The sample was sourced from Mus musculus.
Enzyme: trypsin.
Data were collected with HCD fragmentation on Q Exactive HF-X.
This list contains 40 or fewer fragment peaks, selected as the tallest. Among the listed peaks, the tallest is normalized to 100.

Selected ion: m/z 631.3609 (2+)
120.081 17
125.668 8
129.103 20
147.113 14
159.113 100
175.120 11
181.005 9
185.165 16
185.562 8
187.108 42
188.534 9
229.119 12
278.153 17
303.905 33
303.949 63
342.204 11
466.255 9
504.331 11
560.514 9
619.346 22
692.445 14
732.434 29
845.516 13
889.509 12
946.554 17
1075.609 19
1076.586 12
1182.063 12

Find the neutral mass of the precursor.
The value is 1260.707 Da, the product of (m/z − 1.00728) and 2.

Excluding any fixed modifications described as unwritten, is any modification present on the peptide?
None to report.

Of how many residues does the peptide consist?
11 residues.

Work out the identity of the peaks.
m/z 129.10: y_1-H2O
m/z 147.11: y_1
m/z 159.11: a_2
m/z 187.11: b_2
m/z 229.12: int(VE)
m/z 278.15: y_2
m/z 342.20: int(LLD)
m/z 619.35: y_5
m/z 732.43: y_6
m/z 845.52: y_7
m/z 946.55: y_8
m/z 1075.61: y_9

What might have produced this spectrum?
#1 SVETLLDLIMK (prob. 0.99)

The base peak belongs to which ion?
The ion observed at m/z 159.113 is a_2. It represents the first 2 residues (SV), charge 1+, minus CO.

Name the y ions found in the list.
y1, y2, y5, y6, y7, y8 and y9.

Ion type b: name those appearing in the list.
b2.

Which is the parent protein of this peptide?
Ras-related protein Rab-27B (Rab27b, Q99P58), residues 173 to 183.